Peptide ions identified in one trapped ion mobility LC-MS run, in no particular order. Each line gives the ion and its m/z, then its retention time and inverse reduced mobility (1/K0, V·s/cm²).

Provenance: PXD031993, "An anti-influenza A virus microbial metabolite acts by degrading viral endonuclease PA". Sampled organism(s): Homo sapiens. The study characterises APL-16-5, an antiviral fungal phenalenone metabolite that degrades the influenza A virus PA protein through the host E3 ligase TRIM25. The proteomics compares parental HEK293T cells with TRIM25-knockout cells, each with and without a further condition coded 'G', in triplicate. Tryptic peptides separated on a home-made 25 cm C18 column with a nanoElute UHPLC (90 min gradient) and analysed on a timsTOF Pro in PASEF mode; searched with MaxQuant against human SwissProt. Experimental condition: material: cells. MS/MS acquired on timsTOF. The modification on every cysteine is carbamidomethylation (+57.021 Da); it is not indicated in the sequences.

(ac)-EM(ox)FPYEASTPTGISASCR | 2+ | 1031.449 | 41.6 min | 1.182
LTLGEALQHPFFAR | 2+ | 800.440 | 66.4 min | 1.145
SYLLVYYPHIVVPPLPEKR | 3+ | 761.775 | 72.0 min | 0.987
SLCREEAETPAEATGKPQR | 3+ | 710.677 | 9.9 min | 0.992
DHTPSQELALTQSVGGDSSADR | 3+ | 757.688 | 34.7 min | 0.900
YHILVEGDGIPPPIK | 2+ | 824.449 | 50.6 min | 1.078
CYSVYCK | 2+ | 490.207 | 14.0 min | 0.835
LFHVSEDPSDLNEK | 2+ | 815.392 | 32.8 min | 1.017
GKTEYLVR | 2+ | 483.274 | 11.4 min | 0.849
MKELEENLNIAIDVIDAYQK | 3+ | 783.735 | 80.1 min | 0.950
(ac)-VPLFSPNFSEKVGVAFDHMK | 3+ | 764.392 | 68.3 min | 1.018
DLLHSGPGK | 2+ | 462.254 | 15.6 min | 0.813
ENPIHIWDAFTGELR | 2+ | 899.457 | 78.1 min | 1.116
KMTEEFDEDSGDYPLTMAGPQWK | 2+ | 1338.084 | 59.0 min | 1.350
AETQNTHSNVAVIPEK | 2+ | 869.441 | 16.4 min | 1.097
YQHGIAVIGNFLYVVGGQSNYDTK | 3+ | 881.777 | 77.7 min | 1.003
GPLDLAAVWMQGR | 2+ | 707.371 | 80.9 min | 1.001
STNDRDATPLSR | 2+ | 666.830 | 8.8 min | 0.965
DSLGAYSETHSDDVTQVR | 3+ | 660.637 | 27.0 min | 0.945
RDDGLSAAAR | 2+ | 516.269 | 7.8 min | 0.873
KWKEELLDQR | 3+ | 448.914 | 20.7 min | 0.775
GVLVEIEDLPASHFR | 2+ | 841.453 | 63.4 min | 1.127